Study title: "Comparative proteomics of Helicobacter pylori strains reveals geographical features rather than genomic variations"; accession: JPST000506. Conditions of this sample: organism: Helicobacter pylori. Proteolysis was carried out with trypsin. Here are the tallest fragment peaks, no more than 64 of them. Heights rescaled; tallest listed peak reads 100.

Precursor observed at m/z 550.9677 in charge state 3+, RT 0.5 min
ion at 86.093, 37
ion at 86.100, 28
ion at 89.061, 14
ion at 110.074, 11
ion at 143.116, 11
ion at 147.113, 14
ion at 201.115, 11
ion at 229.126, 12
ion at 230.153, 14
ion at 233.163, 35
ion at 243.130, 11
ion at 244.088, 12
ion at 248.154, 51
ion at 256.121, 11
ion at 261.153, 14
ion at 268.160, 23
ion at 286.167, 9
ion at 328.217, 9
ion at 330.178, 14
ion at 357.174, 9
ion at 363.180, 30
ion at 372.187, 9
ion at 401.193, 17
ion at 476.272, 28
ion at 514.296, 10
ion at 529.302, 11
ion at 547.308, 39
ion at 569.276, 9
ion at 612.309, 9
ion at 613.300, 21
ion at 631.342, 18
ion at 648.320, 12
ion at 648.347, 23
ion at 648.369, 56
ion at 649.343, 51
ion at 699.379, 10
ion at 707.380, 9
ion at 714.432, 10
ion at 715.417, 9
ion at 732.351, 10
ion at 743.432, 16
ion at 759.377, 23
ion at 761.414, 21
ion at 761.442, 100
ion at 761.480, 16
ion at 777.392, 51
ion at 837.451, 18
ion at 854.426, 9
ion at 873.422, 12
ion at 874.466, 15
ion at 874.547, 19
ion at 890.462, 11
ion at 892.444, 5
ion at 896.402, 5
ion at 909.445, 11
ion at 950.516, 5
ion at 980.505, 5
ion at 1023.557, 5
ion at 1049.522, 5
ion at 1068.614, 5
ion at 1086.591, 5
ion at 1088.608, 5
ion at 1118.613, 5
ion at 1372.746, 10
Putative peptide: LFSSVNEIITAIDTK
Probability: 90%
Mods: none
Calculated mass: 1649.8876 Da
Explained intensity: 27%
Cleavages seen: 4 of 14
Protein match: Bifunctional DNA-directed RNA polymerase subunit beta-beta' (rpoBC, O25806)
Location: 1915-1929
Organism: Helicobacter pylori
Peak labels:
mz,ion
147.113,y1
230.153,y2-H2O
233.163,a2
330.178,b3-H2O
357.174,int NEI
476.272,y4
529.302,y5-H2O
547.308,y5
743.432,y7-H2O
761.442,y7
890.462,b8
1086.591,b10-H2O
1372.746,y13-H2O